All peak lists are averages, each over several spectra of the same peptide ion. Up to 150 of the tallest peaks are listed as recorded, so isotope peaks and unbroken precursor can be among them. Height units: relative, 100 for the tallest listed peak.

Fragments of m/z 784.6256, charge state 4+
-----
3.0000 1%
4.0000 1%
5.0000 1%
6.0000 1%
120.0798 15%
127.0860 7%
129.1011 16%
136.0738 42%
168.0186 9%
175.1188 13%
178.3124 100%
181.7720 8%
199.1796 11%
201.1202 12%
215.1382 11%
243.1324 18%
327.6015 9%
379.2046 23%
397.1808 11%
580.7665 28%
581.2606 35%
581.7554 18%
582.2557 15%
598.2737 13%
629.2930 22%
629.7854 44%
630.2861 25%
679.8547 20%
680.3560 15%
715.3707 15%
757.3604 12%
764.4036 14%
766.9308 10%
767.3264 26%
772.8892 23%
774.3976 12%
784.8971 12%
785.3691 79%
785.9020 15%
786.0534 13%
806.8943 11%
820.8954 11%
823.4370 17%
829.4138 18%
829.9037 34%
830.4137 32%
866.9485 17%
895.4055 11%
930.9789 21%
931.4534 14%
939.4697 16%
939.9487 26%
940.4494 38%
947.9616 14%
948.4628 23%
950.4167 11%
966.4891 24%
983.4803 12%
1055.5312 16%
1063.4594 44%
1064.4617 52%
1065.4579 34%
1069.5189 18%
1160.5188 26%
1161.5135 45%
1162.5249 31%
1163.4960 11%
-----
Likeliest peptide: KAFDLGITHFDLANNYGPPPGSAEEN(+0.98)FGR, probability 65%; or KAFDLGITHFDLAN(+0.98)NYGPPPGSAEENFGR, probability 20%; or KAFDLGITHFDLANN(+0.98)YGPPPGSAEENFGR, probability 5%
Localization is not certain.
Protein's organism: Escherichia coli
Peak labels for the leading candidate: 120.0798 imm. F, 136.0738 imm. Y, 175.1188 y1, 379.2046 y3, 581.2606 y11^2, 581.7554 y11^2 isotope, 582.2557 y11^2 2nd isotope, 629.7854 y12^2, 630.2861 y12^2 isotope, 679.8547 b12^2, 680.3560 b12^2 isotope, 715.3707 b13^2, 820.8954 b15-NH3^2, 829.4138 b15^2, 829.9037 b15^2 isotope, 830.4137 b15^2 2nd isotope, 939.4697 b17^2, 966.4891 b9-NH3, 1064.4617 y10, 1065.4579 y10 isotope, 1161.5135 y11, 1162.5249 y11 isotope

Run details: Sample from Escherichia coli. Tandem mass spectra were obtained by HCD.